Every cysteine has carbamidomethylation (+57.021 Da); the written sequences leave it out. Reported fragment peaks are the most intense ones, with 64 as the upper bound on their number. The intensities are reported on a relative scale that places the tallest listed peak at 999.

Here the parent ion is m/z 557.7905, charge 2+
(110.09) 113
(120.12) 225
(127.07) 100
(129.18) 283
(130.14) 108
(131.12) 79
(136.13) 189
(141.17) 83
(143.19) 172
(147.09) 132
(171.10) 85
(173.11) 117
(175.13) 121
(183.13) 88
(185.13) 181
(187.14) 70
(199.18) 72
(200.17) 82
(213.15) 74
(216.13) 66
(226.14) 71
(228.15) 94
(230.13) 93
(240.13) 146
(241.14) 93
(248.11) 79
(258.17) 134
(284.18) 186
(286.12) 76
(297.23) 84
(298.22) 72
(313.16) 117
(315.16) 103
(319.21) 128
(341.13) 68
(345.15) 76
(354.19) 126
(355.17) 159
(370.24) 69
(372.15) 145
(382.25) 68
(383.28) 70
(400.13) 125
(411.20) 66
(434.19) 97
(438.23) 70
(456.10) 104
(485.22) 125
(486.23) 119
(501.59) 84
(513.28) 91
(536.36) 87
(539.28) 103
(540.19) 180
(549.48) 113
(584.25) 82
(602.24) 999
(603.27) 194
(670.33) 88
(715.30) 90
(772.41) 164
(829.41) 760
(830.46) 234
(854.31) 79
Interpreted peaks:
147.09  y1 +K
248.11  y2 +T
319.21  y3 +A
434.19  y4 +D
602.24  y6 +PA
715.30  y7 +I
772.41  y8 +G
829.41  y9 +G
173.11  b2 +N[Deamidated]G
286.12  b3 +I
400.13  b5 +GG
513.28  b6 +I
129.18  y1-H2O
230.13  y2-H2O
584.25  y6-H2O
382.25  b5-H2O
383.28  b5-NH3
258.17  a3
315.16  a4
372.15  a5
603.27  y6 13C
830.46  y9 13C
Peptide: N[Deamidated]GIGGIPADATK
Reliability: 0.99
Modifications: deamidation on N1
Chemical formula: C47H79N13O18
Bonds covered: 9 of 11

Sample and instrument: The origin of the sample is Plasmodium berghei anka. The sample: strain: ANKA; extract: anti-HA co-immunoprecipitation. MS2 resolution: low (0.5 m/z tolerance).